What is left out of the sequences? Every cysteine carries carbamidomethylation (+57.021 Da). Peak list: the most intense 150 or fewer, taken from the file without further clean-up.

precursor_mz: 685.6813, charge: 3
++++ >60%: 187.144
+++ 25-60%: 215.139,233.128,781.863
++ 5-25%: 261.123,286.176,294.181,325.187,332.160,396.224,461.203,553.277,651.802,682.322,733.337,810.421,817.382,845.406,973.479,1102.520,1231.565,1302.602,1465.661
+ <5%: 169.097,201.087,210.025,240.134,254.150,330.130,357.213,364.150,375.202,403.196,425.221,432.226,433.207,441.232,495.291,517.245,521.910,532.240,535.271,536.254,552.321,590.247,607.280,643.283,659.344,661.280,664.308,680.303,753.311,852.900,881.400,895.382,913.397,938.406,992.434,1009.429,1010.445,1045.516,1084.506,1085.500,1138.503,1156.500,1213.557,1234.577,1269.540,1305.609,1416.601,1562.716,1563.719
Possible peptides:
1. [Delta:H(2)C(2)]-VQAAVGPMTESLGEGQGQAAK 40%
Observed mass: 2054.022 Da
Peak assignments: 659.344 [y7] | 845.406 [y9] | 1045.516 [y11] | 254.150 [b2] | 325.187 [b3] | 396.224 [b4] | 495.291 [b5] | 552.321 [b6] | 1563.719 [b16-18]

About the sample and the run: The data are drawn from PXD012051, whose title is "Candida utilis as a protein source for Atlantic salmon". organism=Salmo salar. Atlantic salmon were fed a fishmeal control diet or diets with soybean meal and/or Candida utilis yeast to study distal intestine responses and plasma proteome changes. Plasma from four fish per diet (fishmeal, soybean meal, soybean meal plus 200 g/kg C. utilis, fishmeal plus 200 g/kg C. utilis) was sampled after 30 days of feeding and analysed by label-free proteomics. The sample: material: blood plasma. Digest: trypsin. Which instrument? Q Exactive.